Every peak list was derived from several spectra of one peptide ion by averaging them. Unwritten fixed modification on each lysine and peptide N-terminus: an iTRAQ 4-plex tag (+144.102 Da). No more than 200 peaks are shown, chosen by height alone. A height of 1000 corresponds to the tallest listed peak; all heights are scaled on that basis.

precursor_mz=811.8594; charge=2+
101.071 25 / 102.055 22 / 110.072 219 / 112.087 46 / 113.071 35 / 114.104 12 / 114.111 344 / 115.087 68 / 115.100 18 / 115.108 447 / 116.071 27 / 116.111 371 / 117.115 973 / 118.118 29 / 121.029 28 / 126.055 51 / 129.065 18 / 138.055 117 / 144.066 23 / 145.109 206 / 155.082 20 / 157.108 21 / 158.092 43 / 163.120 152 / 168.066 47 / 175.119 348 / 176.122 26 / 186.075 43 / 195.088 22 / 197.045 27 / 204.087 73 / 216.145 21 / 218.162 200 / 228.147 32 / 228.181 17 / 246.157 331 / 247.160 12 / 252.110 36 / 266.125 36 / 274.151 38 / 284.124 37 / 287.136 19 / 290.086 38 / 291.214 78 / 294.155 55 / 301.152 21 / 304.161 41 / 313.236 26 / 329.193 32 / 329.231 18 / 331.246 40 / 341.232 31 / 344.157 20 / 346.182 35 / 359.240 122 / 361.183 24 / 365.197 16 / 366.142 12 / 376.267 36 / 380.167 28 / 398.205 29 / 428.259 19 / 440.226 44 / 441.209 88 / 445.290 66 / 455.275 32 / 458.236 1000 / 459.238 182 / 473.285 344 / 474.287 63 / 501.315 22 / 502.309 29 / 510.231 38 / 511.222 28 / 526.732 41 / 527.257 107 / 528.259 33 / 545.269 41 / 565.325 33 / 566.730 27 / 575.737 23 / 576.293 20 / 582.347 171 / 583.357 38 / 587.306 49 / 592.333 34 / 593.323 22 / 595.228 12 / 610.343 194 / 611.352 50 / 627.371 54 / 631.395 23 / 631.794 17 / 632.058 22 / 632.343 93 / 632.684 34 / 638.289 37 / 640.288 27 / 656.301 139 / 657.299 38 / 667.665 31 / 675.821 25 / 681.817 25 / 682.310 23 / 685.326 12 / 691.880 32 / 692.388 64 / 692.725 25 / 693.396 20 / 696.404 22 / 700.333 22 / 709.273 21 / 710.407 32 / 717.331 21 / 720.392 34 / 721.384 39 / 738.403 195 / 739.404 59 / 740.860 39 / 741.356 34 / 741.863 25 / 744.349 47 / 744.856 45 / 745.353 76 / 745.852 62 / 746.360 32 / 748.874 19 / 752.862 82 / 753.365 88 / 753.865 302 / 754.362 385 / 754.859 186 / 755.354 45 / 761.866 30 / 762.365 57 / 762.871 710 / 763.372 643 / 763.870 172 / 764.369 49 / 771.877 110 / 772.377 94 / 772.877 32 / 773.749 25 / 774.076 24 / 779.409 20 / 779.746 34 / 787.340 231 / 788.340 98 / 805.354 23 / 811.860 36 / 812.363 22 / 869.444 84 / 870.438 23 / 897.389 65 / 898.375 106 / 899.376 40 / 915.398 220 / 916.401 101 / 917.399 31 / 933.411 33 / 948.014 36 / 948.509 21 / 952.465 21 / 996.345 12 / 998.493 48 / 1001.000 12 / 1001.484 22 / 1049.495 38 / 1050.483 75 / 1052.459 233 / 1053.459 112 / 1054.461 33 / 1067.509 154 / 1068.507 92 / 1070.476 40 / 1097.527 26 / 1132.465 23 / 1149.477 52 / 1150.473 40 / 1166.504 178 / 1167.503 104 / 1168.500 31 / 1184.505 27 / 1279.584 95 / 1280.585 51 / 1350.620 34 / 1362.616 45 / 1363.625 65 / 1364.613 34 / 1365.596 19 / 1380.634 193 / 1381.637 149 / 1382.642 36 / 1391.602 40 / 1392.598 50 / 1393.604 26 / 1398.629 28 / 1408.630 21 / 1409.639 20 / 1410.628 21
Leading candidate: TINHQMES[+79.9663]PGER, almost certain, 99%
Assigned peaks: 101.071 imm. Q | 102.055 imm. E | 110.072 imm. H | 112.087 imm. R-NH3 | 114.104 tag reporter | 114.111 tag reporter | 115.108 tag reporter | 116.111 tag reporter | 117.115 tag reporter | 118.118 tag reporter iso1 | 145.109 intact tag | 155.082 internal PG | 157.108 y1-H2O | 158.092 y1-NH3 | 175.119 y1 | 176.122 y1 iso1 | 218.162 a1 | 246.157 b1 | 247.160 b1 iso1 | 252.110 internal NH | 266.125 internal HQ | 284.124 internal PGE | 287.136 y2-NH3 | 304.161 y2 | 331.246 a2 | 341.232 b2-H2O | 344.157 y3-NH3 | 359.240 b2 | 361.183 y3 | 365.197 internal INH | 380.167 internal NHQ | 440.226 y4-H2O | 441.209 y4-NH3 | 445.290 a3 | 455.275 b3-H2O | 458.236 y4 | 459.238 y4 iso1 | 473.285 b3 | 474.287 b3 iso1 | 526.732 y9-H3PO4++ | 527.257 y5-H3PO4 | 528.259 y5-H3PO4 iso1 | 582.347 a4 | 583.357 a4 iso1 | 592.333 b4-H2O | 593.323 b4-NH3 | 610.343 b4 | 611.352 b4 iso1 | 656.301 y6-H3PO4 | 657.299 y6-H3PO4 iso1 | 675.821 b11-H3PO4++ | 710.407 a5 | 720.392 b5-H2O | 738.403 b5 | 739.404 b5 iso1 | 762.871 parent-H3PO4++ | 763.372 parent-H3PO4++ iso1 | 763.870 parent-H3PO4++ iso2 | 764.369 parent-H3PO4++ iso3 | 787.340 y7-H3PO4 | 788.340 y7-H3PO4 iso1 | 811.860 parent++ | 812.363 parent++ iso1 | 869.444 b6 | 870.438 b6 iso1 | 915.398 y8-H3PO4 | 916.401 y8-H3PO4 iso1 | 917.399 y8-H3PO4 iso2 | 996.345 y8-NH3 | 998.493 b7 | 1052.459 y9-H3PO4 | 1053.459 y9-H3PO4 iso1 | 1054.461 y9-H3PO4 iso2 | 1067.509 b8-H3PO4 | 1068.507 b8-H3PO4 iso1 | 1166.504 y10-H3PO4 | 1167.503 y10-H3PO4 iso1 | 1168.500 y10-H3PO4 iso2 | 1279.584 y11-H3PO4 | 1280.585 y11-H3PO4 iso1 | 1350.620 b11-H3PO4

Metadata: The sample originates from Mus musculus. Fragment ions were generated by HCD.